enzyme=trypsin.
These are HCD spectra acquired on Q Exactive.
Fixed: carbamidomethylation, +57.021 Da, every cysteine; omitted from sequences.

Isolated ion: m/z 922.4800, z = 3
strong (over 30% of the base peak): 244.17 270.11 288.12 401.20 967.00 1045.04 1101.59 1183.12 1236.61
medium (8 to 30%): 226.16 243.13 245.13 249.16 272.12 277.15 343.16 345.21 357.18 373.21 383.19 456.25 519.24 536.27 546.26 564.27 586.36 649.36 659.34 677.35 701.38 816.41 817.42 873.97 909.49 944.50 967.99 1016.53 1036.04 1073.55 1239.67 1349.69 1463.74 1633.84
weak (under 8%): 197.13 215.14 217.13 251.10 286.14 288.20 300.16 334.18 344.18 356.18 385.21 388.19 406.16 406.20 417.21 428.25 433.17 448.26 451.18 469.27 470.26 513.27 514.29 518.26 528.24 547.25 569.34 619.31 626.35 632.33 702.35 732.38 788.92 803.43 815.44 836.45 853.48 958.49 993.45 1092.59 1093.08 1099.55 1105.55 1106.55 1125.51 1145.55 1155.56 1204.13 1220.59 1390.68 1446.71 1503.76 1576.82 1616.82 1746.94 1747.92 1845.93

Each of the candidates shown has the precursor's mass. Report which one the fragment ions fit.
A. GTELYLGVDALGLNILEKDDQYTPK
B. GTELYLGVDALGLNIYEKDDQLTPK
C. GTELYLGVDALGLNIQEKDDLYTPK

B
The number of matched b and y ions is 23 for A, 27 for B and 23 for C.

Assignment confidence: 99%
Labelled peaks: 1045.04 y19(2+); 244.17 y2; 1101.59 y20(2+); 270.11 b3-18; 288.12 b3; 1183.12 y21(2+); 401.20 b4; 967.00 y17(2+); 1236.61 y10; 1633.84 y14; 817.42 y14(2+); 546.26 b5-18; 1463.74 y12; 564.27 b5; 345.21 y3; 909.49 y16(2+); 1016.53 y18(2+); 536.27 a5; 659.34 b6-18; 873.97 y15(2+); 277.15 internal LY; 243.13 internal EL; 383.19 b4-18; 1073.55 y9; 249.16 internal LY-28; 357.18 internal DQL; 343.16 internal GVDA; 816.41 y7; 944.50 y8; 373.21 a4; 586.36 y5; 226.16 y2-18; 1349.69 y11; 677.35 b6; 701.38 y6; 272.12 internal GVD; 1036.04 y19-18(2+); 649.36 a6; 1239.67 y22(2+); 1746.94 y15; 1576.82 y13; 334.18 internal YLG; 215.14 internal LT; 1616.82 y14-17; 1093.08 y20-17(2+); 385.21 internal LGVD; 1092.59 y20-18(2+); 569.34 y5-17; 1446.71 y12-17; 958.49 y17-17(2+); 406.20 internal ELY; 788.92 y13(2+); 197.13 internal LT-18; 388.19 internal ELY-18; 344.18 internal TEL; 300.16 internal DAL; 286.14 internal VDA